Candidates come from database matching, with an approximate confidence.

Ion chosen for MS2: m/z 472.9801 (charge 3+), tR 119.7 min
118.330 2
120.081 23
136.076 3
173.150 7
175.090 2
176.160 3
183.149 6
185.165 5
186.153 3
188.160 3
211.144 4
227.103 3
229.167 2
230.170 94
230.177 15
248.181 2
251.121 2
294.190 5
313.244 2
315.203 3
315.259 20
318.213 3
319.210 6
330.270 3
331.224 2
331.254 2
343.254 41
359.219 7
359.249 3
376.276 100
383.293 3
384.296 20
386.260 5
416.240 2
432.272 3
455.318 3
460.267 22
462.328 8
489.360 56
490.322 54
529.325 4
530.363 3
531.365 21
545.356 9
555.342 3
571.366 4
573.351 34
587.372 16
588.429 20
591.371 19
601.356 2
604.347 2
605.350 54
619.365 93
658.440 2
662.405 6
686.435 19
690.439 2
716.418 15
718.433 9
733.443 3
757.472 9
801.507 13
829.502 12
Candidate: [TMT6plex]-LFEPLVIK[TMT6plex] (firm)
Molecular formula: C64[13C]8H119N11[15N]2O15
Calculated mass: 1415.9158 Da
Error: +1.9 ppm
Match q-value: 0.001
Observed mass: 1415.918 Da
Annotated peaks:
- imm(F), 120.081
- int(PL-CO), 183.149
- int(PL), 211.144
- int(EP), 227.103
- tag ion, 230.170
- a1, 315.259
- b1, 343.254
- y1-NH3, 359.249
- y1, 376.276
- a2, 462.328
- y2, 489.360
- b2, 490.322
- y7-NH3(2+), 529.325
- y3, 588.429
- a3, 591.371
- b3-H2O, 601.356
- b3, 619.365
- b4, 716.418
- a5, 801.507
- b5, 829.502

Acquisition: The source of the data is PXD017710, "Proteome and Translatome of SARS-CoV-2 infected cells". The origin of the sample is Homo sapiens. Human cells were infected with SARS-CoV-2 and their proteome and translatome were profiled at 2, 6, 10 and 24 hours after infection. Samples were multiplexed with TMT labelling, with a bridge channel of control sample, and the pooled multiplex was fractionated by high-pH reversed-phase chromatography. Sample conditions: run type: fraction series; material: cells; fraction: 7. The digesting enzyme was trypsin. Acquisition details: instrument Q Exactive HF, fragmentation HCD.